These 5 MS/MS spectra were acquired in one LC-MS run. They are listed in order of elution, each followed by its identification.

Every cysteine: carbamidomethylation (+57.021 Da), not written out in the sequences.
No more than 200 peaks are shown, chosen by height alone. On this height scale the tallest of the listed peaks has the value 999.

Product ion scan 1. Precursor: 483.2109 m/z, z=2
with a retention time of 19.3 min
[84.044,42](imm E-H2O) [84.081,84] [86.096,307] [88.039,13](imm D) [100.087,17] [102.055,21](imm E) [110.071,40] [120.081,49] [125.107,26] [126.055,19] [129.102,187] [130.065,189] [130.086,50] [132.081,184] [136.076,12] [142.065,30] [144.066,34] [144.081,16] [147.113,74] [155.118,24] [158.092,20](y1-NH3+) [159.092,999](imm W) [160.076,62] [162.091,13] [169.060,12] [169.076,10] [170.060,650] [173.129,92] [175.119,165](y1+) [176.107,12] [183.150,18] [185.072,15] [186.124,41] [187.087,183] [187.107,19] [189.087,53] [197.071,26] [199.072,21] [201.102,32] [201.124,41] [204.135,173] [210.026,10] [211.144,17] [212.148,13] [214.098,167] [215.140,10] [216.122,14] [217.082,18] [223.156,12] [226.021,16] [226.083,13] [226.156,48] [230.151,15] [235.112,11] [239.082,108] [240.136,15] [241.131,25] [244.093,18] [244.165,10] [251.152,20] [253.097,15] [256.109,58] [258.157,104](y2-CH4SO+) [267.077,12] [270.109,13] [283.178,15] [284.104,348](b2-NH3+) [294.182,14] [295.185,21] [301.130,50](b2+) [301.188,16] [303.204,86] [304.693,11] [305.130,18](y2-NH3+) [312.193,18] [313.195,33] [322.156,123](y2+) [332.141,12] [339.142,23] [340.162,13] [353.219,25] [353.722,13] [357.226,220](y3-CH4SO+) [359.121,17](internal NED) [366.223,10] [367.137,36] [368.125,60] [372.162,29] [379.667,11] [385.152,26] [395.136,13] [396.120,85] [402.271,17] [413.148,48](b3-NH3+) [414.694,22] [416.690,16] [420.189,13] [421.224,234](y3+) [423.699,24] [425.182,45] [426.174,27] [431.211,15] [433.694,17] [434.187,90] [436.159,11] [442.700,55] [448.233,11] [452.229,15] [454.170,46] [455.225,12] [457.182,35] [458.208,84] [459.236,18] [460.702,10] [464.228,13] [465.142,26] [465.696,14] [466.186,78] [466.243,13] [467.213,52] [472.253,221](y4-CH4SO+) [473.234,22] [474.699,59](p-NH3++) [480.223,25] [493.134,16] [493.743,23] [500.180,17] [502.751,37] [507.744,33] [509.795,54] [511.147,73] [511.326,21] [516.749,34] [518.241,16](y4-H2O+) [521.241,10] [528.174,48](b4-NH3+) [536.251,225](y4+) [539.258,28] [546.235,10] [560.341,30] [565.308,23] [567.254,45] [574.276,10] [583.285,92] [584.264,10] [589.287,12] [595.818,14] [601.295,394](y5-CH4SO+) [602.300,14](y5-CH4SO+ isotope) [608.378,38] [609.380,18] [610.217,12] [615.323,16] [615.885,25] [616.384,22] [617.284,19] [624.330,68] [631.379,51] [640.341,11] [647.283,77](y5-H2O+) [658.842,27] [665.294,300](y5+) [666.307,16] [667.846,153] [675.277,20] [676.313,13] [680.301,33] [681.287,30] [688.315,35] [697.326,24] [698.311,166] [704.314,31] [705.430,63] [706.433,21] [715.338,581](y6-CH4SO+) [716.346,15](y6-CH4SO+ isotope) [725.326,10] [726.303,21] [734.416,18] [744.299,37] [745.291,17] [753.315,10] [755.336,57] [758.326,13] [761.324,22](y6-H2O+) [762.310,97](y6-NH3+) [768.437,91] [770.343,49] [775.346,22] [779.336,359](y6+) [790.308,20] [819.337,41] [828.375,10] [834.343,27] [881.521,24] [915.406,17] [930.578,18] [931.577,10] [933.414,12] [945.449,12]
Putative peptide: WNEDVM(ox)R, 0.99
Chemical formula: C40H60N12O14S | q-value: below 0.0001
Likely also present: LSGGDHIHAGTVVGK [z=3] - y1+ 147.113, b2+ 201.124, y2+ 204.135, y3+ 303.204, y4+ 402.271, y6+ 560.341, b6+ 567.254, y7+ 631.379, y8+ 768.437, y9+ 881.521

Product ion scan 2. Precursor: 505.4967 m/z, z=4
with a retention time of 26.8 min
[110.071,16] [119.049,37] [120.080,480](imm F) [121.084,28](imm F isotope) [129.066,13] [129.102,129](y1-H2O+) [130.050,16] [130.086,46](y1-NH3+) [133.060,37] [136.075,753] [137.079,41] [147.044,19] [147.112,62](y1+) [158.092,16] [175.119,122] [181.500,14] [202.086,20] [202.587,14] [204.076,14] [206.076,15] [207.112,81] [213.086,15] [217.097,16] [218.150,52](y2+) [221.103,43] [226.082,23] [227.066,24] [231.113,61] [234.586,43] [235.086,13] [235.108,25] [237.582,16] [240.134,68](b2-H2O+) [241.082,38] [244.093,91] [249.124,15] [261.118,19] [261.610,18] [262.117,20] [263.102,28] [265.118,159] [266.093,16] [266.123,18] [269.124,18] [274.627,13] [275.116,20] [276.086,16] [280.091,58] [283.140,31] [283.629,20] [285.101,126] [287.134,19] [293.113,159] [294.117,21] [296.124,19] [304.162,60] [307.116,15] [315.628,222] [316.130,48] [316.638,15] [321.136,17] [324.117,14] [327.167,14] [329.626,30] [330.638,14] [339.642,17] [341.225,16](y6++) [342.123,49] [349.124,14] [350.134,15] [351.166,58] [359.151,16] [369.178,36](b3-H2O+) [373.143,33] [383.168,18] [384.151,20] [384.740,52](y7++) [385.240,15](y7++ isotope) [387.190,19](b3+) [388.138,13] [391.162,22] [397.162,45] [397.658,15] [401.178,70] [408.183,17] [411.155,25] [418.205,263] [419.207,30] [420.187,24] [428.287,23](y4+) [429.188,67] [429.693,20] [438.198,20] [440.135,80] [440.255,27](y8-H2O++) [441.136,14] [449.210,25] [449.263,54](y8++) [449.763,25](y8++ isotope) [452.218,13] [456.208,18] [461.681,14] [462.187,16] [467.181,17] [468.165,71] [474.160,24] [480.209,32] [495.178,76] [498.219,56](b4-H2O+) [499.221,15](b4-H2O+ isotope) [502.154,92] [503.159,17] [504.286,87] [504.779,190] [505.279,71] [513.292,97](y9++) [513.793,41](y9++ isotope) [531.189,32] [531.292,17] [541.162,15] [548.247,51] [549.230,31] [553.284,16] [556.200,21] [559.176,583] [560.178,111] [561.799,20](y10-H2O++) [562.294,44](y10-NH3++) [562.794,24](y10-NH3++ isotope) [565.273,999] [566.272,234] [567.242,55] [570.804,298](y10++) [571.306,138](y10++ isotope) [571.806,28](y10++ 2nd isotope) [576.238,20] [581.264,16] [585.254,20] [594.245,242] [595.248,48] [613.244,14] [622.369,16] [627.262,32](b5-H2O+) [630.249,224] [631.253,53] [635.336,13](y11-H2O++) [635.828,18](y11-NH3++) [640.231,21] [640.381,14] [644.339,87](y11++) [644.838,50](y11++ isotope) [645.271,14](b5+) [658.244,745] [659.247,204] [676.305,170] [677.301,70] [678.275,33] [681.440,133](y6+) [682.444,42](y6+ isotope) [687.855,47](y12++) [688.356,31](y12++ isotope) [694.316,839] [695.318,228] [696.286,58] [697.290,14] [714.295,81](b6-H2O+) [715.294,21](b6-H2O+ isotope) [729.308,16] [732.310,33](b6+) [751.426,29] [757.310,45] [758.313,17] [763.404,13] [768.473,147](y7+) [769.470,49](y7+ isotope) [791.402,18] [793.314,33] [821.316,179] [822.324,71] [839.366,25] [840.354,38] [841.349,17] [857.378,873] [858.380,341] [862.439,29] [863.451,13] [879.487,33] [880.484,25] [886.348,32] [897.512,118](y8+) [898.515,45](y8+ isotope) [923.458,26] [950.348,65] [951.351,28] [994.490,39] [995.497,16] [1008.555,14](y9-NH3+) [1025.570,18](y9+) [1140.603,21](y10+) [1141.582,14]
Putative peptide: EKEEESFDQESPRPIAK, 0.99
Chemical formula: C86H135N23O33 | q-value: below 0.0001
Likely also present: M(ox)HGCGVYEFNER [z=3] - y1+ 175.119, b2+ 285.101, y2+ 304.162, b3+ 342.123, y3+ 418.205, b4+ 502.154, b5+ 559.176, y4+ 565.273, b6+ 658.244, y5+ 694.316, y6+ 857.378, b8+ 950.348

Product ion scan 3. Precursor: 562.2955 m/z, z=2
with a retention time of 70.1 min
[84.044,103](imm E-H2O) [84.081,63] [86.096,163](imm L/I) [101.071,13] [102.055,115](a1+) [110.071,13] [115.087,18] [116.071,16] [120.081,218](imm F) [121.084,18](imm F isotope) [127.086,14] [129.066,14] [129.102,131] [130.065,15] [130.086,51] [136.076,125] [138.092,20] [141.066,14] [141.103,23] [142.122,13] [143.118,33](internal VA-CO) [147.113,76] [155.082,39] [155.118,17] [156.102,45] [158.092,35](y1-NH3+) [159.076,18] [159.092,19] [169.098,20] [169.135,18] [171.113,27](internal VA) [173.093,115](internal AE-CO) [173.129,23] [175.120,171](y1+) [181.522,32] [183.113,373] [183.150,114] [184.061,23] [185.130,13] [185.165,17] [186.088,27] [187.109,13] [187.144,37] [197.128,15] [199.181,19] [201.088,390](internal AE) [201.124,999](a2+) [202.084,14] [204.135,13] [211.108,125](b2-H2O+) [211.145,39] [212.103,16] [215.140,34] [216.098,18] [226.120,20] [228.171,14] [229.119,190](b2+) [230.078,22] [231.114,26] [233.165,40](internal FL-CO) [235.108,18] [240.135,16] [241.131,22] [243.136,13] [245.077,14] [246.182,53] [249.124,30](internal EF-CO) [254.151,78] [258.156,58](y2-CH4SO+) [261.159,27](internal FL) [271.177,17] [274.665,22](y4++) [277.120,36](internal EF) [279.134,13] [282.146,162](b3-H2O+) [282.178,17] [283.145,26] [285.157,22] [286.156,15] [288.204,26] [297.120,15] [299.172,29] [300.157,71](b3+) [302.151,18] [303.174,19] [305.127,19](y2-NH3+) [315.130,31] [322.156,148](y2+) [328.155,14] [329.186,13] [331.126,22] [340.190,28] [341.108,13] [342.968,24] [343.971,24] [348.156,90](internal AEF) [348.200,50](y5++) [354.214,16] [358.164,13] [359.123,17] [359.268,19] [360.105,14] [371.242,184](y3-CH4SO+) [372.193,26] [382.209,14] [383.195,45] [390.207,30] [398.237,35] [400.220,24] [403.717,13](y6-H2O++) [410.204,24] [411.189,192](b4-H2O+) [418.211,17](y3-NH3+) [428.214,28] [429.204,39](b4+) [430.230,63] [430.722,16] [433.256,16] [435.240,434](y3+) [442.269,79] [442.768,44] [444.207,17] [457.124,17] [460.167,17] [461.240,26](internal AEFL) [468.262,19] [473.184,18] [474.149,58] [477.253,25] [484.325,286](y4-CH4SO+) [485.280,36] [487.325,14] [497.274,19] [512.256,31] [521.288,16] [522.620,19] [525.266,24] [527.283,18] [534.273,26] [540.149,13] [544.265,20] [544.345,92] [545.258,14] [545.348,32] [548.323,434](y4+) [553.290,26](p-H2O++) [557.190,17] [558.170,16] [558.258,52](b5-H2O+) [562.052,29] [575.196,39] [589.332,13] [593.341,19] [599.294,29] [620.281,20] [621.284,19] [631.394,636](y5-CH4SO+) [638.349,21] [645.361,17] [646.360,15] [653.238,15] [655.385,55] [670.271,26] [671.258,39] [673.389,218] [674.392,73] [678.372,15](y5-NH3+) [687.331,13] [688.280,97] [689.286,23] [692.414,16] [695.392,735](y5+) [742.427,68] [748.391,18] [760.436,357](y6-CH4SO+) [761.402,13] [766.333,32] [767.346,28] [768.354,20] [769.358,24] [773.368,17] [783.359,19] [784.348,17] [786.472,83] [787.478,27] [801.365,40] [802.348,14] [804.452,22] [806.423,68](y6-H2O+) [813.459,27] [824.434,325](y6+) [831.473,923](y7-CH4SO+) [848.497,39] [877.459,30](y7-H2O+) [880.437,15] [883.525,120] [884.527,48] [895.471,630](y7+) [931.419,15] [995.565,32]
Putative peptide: EVAEFLLM(ox)R, 0.99
Chemical formula: C50H82N12O15S | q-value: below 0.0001

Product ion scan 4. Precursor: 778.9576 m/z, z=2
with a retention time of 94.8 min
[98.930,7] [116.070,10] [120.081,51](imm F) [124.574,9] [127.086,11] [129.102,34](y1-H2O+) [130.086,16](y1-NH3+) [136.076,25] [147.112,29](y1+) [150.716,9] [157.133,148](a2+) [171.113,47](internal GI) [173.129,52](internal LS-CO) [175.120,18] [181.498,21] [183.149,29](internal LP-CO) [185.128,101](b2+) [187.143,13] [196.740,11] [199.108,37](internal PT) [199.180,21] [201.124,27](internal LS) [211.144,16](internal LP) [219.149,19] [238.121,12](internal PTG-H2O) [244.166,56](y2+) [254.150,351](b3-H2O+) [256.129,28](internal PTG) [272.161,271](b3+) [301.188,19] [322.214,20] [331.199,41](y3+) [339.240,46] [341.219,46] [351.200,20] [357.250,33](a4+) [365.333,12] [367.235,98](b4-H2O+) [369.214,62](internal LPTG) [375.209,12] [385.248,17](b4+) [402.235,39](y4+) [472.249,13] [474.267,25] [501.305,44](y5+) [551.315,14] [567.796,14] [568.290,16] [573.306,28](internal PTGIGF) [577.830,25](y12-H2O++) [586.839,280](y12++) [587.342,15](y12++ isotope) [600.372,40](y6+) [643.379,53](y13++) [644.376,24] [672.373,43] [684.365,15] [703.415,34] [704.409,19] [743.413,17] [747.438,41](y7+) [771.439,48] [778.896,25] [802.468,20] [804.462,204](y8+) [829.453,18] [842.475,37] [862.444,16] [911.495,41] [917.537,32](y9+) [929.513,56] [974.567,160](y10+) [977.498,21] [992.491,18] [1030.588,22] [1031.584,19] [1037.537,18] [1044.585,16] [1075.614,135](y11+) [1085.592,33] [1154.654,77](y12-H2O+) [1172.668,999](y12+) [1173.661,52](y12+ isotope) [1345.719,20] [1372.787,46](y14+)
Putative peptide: ALSLPTGIGFVVASPK, 0.99
Chemical formula: C73H121N17O20 | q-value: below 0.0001

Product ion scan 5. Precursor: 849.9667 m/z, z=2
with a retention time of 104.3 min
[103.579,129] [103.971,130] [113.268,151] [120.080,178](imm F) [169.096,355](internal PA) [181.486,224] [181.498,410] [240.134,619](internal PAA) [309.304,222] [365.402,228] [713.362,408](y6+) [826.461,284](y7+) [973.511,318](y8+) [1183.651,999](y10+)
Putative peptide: YIPAAPIFLPEGPWK, 0.90
Chemical formula: C86H123N17O19 | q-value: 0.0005

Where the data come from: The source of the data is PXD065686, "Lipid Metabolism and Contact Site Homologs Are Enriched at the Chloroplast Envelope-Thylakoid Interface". Organism: Lathyrus oleraceus. The study asks how lipids move from the chloroplast envelope to the thylakoid membrane, testing for direct membrane contacts. Pea chloroplast membranes were split into inner envelope and thylakoid fractions and then separated on continuous sucrose gradients. Serial gradient fractions were profiled by proteomics to find proteins enriched in an intermediate-density membrane population. Pea chloroplasts were lysed, and membranes were separated on discontinuous then continuous sucrose gradients. Fractions were TCA-precipitated, gel-loaded and digested in-gel with trypsin. Peptides were run by nano-LC-MS/MS on a CSH C18 column with an Orbitrap Eclipse and searched with Mascot. Recorded for this sample: material: chloroplast membrane fraction; extract: sucrose gradient membrane fraction, in-gel tryptic digest. The digestion used trypsin. The instrument in this experiment was Orbitrap Eclipse.